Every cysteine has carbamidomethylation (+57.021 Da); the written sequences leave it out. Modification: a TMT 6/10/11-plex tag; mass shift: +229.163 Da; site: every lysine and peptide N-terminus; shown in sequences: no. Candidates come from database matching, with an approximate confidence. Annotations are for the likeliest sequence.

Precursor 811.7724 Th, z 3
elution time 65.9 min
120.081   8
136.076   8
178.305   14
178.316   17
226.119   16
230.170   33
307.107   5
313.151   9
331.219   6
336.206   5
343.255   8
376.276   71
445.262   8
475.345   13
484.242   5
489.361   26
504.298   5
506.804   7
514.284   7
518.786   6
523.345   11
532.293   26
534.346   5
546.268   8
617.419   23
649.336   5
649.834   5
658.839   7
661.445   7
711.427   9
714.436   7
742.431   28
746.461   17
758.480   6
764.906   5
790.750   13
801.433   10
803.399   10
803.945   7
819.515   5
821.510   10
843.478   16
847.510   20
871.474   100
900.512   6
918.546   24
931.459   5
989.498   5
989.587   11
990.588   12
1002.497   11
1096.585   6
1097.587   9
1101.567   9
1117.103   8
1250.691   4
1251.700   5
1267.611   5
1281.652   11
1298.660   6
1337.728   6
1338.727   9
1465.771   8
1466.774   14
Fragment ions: 871.474 = b6, 376.276 = y1, 230.170 = tag ion, 742.431 = b5, 489.361 = y2, 532.293 = b3, 918.546 = y6, 617.419 = y3, 847.510 = y5, 746.461 = y4, 226.119 = internal PQ, 843.478 = a6, 990.588 = y7 isotope, 989.587 = y7, 313.151 = internal QSP, 1338.727 = y11 isotope, 445.262 = b2, 120.081 = immonium F, 514.284 = b3-18, 714.436 = a5, 1096.585 = b8, 1337.728 = y11, 504.298 = a3, 1251.700 = y10 isotope, 1250.691 = y10
Candidate sequences:
  SQSPIEPQSGGFAATEQIK (0.99)
PTMs: only the fixed ones
Chemical formula: C101[13C]8H175N25[15N]2O35
Share of listed intensity explained: 61%
Backbone bonds with an ion: 13 of 18
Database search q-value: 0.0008
Precursor neutral mass: 2432.295 Da

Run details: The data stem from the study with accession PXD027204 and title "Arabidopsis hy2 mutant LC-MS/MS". Source species: Arabidopsis thaliana. Experimental condition: strain: Col-4; material: seedlings; genotype: wild type; medium: half-strength Murashige and Skoog, 1% sucrose, agar; fraction: 5. Enzyme used for proteolysis: trypsin. Recorded with HCD fragmentation (instrument: Orbitrap Fusion Lumos).